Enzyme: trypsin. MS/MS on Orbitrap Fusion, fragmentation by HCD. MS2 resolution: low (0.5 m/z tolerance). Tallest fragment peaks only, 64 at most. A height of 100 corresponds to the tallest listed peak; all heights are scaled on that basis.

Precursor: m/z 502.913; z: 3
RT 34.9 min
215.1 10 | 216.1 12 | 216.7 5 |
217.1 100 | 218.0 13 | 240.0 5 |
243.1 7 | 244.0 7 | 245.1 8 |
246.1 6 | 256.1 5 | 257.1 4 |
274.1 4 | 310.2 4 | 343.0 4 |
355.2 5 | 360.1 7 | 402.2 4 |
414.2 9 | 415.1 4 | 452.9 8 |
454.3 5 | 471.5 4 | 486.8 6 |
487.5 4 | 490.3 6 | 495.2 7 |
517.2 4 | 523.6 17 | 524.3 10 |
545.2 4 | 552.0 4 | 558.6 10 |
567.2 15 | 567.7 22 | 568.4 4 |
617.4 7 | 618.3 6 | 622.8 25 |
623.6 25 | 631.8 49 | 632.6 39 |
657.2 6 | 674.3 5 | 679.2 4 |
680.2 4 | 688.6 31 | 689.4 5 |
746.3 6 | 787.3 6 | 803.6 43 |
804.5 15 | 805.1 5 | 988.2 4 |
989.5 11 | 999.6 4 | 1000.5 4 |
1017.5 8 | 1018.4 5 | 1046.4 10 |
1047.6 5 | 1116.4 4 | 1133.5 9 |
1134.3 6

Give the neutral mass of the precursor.
From (m/z − 1.00728) × 3 we get 1505.717 Da.

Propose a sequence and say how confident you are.
1. MIESGWGEKENVK (99%)

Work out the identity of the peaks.
217.1 -> a2, 245.1 -> b2, 360.1 -> y3, 402.2 -> y7 2+, 495.2 -> y8 2+, 523.6 -> y9 2+, 567.7 -> y10 2+, 617.4 -> y5, 631.8 -> y11 2+, 688.6 -> y12 2+, 746.3 -> y6, 803.6 -> y7, 804.5 -> y7 13C, 989.5 -> y8, 1046.4 -> y9, 1047.6 -> y9 13C, 1133.5 -> y10

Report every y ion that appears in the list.
y3, y5, y6, y7, y8, y9, y10, y11 and y12.